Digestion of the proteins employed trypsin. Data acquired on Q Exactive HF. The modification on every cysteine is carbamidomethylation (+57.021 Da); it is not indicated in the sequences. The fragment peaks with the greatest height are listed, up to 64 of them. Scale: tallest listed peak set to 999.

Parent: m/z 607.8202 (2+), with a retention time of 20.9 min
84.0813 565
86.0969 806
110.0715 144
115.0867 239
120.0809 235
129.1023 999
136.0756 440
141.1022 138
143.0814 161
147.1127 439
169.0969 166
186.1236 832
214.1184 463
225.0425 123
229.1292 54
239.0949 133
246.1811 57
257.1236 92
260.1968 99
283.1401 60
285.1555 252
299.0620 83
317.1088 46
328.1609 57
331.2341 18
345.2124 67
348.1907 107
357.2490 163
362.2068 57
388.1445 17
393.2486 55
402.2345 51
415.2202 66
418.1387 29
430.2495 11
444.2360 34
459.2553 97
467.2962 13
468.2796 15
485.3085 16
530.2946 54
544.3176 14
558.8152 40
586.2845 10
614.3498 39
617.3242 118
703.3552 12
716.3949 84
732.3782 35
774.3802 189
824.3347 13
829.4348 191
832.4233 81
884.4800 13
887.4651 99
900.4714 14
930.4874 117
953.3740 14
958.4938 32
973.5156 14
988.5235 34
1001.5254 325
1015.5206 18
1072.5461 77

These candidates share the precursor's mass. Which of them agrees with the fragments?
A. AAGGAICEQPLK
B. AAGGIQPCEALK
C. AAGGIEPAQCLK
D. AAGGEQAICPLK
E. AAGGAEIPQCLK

A, peptide AAGGAICEQPLK.

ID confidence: very likely, 90%
Fragment annotation:
y1 147.1127
y2 260.1968
y3 357.2490
y4 485.3085
y5 614.3498
y6 774.3802
y7 887.4651
y7²⁺ 444.2360
y8 958.4938
y9 1015.5206
y10 1072.5461
b2 143.0814
b4 257.1236
b5 328.1609
y1-H2O 129.1023
y4-H2O 467.2962
y4-NH3 468.2796
a2 115.0867
a4 229.1292
internal CEQ 418.1387
immonium K-NH3 84.0813
immonium L/I 86.0969